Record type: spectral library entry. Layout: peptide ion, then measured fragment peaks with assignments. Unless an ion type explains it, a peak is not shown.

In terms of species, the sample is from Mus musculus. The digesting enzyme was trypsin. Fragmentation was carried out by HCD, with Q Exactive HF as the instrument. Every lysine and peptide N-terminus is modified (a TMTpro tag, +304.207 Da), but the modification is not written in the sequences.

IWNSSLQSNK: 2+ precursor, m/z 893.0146
159.092  0.053 = imm(W)
301.130  0.054 = internal WN
305.215  0.597 = whole tag
390.304  0.452 = a1
418.299  1.000 = b1
451.321  0.276 = y1
548.339  0.018 = y2-NH3
565.365  0.231 = y2
576.385  0.085 = a2
604.380  0.258 = b2
652.397  0.500 = y3
690.428  0.091 = a3
718.424  0.313 = b3
762.444  0.046 = y4-H2O
763.430  0.131 = y4-NH3
777.462  0.066 = a4
780.456  0.298 = y4
787.444  0.041 = b4-H2O
805.457  0.159 = b4
874.477  0.164 = b5-H2O
884.500  0.089 = p-NH3++
977.577  0.099 = a6
980.572  0.155 = y6
987.561  0.098 = b6-H2O
1005.572  0.161 = b6
1050.582  0.021 = y7-NH3
1067.605  0.176 = y7
1105.635  0.040 = a7
1133.631  0.208 = b7
1164.619  0.066 = y8-NH3
1181.649  0.131 = y8
1220.664  0.044 = b8
1317.685  0.019 = b9-NH3
1334.701  0.053 = b9
1350.695  0.039 = y9-NH3
1367.728  0.182 = y9
Match confidence: 0.99